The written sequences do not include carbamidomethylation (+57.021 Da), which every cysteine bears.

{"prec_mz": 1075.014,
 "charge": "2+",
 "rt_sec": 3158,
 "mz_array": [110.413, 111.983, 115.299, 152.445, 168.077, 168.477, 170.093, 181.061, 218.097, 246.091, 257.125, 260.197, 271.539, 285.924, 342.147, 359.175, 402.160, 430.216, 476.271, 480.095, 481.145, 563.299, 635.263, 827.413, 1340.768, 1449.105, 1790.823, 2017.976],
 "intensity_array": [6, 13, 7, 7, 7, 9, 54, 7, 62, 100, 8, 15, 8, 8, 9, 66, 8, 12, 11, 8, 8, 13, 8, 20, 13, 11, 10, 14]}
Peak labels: 260.197 -> y2, 476.271 -> y4, 563.299 -> y5, 827.413 -> y7, 1790.823 -> y17, 246.091 -> b2, 359.175 -> b3, 430.216 -> b4, 2017.976 -> y19-NH3, 342.147 -> b3-NH3, 218.097 -> a2, 402.160 -> internal-ATND
Rank 1: NMIAATNDTSGFVTYSSELK
Match confidence: 90%
Not ruled out: nothing close
Modifications: none | Matched intensity: 65% | Backbone bonds with an ion: 7 of 19 | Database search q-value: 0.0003 | Observed mass: 2148.013 Da | Order taken from the database: N1-M2, A5-V13, T14-Y15, S17-E18, L19-K20

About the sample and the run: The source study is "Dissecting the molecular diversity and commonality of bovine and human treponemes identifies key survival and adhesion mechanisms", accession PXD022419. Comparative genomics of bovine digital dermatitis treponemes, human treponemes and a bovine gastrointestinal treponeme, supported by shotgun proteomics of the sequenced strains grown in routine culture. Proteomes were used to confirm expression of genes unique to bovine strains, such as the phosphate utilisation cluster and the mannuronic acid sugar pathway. Recorded for this sample: organism: Treponema pedis; material: cell pellet. Cleaved with trypsin. Which instrument? Q Exactive.